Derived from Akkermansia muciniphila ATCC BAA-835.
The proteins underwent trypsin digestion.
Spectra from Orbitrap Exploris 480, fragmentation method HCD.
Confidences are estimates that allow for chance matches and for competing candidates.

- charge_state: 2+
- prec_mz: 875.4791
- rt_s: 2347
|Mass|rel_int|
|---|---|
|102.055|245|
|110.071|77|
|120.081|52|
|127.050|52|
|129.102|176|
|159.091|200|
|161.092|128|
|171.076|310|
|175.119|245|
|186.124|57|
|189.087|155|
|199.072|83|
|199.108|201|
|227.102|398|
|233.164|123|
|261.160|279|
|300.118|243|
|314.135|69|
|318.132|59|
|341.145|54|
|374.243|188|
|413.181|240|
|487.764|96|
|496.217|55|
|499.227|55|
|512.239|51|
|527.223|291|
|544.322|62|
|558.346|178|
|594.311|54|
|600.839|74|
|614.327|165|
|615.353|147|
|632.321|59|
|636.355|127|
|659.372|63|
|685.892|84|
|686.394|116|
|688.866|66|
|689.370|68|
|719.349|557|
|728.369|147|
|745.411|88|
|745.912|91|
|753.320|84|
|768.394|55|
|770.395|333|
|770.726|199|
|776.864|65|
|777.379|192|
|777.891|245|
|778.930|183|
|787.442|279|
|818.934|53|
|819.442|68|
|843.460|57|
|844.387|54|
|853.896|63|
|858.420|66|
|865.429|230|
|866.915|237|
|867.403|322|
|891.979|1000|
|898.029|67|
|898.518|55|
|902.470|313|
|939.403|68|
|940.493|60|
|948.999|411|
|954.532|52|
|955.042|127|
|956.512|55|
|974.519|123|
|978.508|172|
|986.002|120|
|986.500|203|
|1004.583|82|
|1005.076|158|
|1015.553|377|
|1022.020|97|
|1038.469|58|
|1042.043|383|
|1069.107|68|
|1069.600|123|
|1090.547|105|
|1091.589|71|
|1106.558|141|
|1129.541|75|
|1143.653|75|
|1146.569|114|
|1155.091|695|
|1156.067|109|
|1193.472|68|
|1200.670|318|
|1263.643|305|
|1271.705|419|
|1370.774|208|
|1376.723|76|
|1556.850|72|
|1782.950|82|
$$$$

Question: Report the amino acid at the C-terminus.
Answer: R (arginine).

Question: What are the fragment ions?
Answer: y11 1263.643, b2 261.160, y1 175.119, immonium E 102.055, y7 865.429, b3 374.243, y8 978.508, y5 614.327, y6 728.369, a2 233.164, y13++ M+1 745.912, y13++ 745.411, b9-H2O 1004.583, immonium H 110.071, y12 1376.723, y9 1091.589, y14++ M+1 819.442, y12++ M+1 689.370, y12++ 688.866, b6 659.372, y11++ 632.321, y14++ 818.934, immonium F 120.081

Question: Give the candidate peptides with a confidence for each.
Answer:
#1 IFLIGDIIHNPEVNR (0.90)
Likely interfering peptide: TSEPEWNPEWVAGKLDTAAQLQR (3+), giving b2 189.087, b3 318.132, y4 544.322, y5 615.353, y6 686.394, y7 787.442, y8 902.470, y9 1015.553, y10 1143.653, y11 1200.670, y12 1271.705, y13 1370.774, y14 1556.850, y16 1782.950